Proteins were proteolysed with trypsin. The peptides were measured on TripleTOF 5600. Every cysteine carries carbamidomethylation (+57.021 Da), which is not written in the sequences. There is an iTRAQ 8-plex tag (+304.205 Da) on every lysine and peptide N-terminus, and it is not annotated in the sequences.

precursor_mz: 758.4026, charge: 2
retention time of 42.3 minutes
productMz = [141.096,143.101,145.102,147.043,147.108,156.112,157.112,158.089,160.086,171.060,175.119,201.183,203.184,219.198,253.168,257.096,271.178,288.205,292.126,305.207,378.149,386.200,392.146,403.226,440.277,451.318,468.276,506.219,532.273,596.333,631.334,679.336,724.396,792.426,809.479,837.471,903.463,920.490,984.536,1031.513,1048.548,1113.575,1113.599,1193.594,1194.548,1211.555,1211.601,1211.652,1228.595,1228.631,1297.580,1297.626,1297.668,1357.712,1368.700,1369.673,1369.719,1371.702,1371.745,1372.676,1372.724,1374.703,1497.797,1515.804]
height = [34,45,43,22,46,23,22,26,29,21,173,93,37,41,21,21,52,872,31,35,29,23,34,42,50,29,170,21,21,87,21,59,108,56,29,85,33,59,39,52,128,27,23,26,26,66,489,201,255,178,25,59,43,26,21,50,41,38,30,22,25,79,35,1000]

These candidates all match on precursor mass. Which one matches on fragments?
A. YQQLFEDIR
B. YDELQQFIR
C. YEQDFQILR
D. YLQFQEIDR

Answer: A (YQQLFEDIR).

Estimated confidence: 0.99
Annotated peaks: 1515.804 -> precursor+; 288.205 -> y2+; 1211.601 -> b7-NH3+; 1228.631 -> b7+; 175.119 -> y1+; 468.276 -> b1+; 1048.548 -> y8+; 724.396 -> b3+; 596.333 -> b2+; 837.471 -> b4+; 920.490 -> y7+; 679.336 -> y5+; 792.426 -> y6+; 271.178 -> y2-NH3+; 1031.513 -> y8-NH3+; 440.277 -> a1+; 403.226 -> y3+; 984.536 -> b5+; 392.146 -> internal-FED; 903.463 -> y7-NH3+; 809.479 -> a4+; 386.200 -> y3-NH3+; 1113.599 -> b6+; 532.273 -> y4+